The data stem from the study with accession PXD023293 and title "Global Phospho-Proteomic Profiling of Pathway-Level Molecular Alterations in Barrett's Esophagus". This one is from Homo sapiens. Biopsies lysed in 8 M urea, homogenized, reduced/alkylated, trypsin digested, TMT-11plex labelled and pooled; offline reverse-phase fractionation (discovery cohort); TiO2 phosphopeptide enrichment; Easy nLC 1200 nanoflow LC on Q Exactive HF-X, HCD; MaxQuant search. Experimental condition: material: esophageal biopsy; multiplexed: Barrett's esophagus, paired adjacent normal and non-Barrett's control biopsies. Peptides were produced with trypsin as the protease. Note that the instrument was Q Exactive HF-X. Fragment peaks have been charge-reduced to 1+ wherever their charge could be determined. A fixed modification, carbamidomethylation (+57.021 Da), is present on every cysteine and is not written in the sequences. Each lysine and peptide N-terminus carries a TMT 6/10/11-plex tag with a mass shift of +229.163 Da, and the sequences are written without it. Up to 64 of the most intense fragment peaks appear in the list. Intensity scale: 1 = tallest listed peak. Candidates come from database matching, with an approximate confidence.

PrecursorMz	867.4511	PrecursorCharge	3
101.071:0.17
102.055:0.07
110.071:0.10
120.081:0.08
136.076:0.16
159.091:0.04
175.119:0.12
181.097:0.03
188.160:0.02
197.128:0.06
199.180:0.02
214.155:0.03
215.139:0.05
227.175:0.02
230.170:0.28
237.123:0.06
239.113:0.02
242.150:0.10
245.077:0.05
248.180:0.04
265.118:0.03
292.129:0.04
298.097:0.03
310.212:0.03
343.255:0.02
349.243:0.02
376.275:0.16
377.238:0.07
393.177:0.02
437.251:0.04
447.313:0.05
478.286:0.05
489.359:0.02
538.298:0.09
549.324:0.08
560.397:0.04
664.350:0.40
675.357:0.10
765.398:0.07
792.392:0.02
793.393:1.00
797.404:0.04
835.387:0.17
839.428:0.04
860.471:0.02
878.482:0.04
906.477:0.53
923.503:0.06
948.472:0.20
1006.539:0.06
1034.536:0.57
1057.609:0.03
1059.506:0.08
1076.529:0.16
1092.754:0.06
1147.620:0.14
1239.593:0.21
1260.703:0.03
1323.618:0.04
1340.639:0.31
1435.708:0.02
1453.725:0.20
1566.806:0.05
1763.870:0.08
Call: FTADELQILTYQLCHTYVR
Chance of being right: 0.50
Not ruled out: FTADELQLLTYQLCHTYVR, probability 0.50
Leucine and isoleucine cannot be told apart here.
Precursor neutral mass: 2599.331 Da
Peaks accounted for (best match): Imm-Q at 101.07 | Imm-E at 102.06 | Imm-H at 110.07 | Imm-F at 120.08 | Imm-Y at 136.08 | y_1 at 175.12 | int LT-H2O at 197.13 | int IL-CO at 199.18 | int LQ-CO at 214.16 | int LT at 215.14 | int IL at 227.18 | whole tag at 230.17 | int TY-CO at 237.12 | int HT at 239.11 | int LQ at 242.15 | int DE at 245.08 | int TY at 265.12 | int YQ at 292.13 | int CH at 298.10 | a_1 at 349.24 | b_1 at 377.24 | int TYQ at 393.18 | y_3 at 437.25 | b_2 at 478.29 | y_4 at 538.30 | b_3 at 549.32 | b_4 at 664.35 | y_5 at 675.36 | a_5 at 765.40 | b_5 at 793.39 | y_6 at 835.39 | y_13-NH3²⁺ at 839.43 | a_6 at 878.48 | b_6 at 906.48 | y_7 at 948.47 | a_7 at 1006.54 | b_7 at 1034.54 | y_8-NH3 at 1059.51 | y_8 at 1076.53 | b_8 at 1147.62 | y_9 at 1239.59 | b_9 at 1260.70 | y_10-NH3 at 1323.62 | y_10 at 1340.64 | y_11-H2O at 1435.71 | y_11 at 1453.73 | y_12 at 1566.81